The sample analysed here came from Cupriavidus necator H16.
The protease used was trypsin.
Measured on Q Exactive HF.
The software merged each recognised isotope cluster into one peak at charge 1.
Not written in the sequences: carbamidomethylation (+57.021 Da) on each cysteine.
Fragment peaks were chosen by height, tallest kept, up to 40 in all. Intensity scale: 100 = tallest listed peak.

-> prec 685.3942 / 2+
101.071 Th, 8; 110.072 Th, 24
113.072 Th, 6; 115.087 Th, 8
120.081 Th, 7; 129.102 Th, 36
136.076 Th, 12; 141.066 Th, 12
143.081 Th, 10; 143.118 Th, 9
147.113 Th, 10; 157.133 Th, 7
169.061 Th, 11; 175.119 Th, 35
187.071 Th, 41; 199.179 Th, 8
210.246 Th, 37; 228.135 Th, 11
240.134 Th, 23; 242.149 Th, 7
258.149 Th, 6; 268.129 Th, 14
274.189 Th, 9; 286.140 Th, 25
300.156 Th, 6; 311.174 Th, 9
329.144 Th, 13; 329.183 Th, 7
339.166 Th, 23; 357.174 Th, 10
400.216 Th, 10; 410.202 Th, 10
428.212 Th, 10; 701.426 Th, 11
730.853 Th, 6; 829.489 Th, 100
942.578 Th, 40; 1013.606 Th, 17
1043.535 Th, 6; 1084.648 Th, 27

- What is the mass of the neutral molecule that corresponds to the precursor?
  Multiplying (m/z − 1.00728) by 2 gives a neutral mass of 1368.774 Da.

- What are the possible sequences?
  EGVAALGATQVVVR (prob. 0.99)

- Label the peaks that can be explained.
  829.489 = y8, 187.071 = b2, 942.578 = y9, 175.119 = y1, 1084.648 = y11, 286.140 = b3, 339.166 = b4-18, 1013.606 = y10, 268.129 = b3-18, 228.135 = int. QV, 701.426 = y6, 169.061 = b2-18, 143.081 = int. AA, 428.212 = b5, 400.216 = a5, 410.202 = b5-18, 357.174 = b4, 274.189 = y2, 115.087 = int. AA-28, 101.071 = immonium Q, 242.149 = int. VAA, 329.183 = a4, 258.149 = a3

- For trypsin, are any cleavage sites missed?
  None present.